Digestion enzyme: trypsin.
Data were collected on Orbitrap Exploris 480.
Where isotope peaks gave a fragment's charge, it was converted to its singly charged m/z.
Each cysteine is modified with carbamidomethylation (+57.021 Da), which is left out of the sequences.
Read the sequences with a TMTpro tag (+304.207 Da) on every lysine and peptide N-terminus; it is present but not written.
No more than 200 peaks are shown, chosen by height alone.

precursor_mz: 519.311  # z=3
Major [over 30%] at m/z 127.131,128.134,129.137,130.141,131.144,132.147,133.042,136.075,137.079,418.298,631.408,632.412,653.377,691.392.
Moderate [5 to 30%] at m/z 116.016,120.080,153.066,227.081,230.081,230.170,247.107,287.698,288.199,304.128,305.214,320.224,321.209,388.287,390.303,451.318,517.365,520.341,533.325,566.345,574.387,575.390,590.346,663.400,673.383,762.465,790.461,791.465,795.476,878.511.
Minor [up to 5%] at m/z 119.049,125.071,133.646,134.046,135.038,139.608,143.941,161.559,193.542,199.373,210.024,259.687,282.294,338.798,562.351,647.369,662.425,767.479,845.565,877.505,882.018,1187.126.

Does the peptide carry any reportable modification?
The answer is no.

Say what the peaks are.
y1+ 451.32 | y2+ 566.35 | y3+ 653.38 | b1+ 418.30 | b2+ 533.33 | b3+ 590.35 | b4+ 691.39 | b5+ 790.46 | b4-H2O+ 673.38 | a1+ 390.30 | a3+ 562.35 | a4+ 663.40 | a5+ 762.47 | whole tag 305.21 | reporter 127.13 | reporter 128.13 | reporter 129.14 | reporter 130.14 | reporter 131.14 | reporter 132.15

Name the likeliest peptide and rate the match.
IDGTVISDK - confident

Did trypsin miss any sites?
The peptide contains none.

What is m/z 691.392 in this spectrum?
Assignment for m/z 691.392: b4+, i.e. the first 4 residues (IDGT), charge 1+.

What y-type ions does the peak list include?
y1, y2 and y3.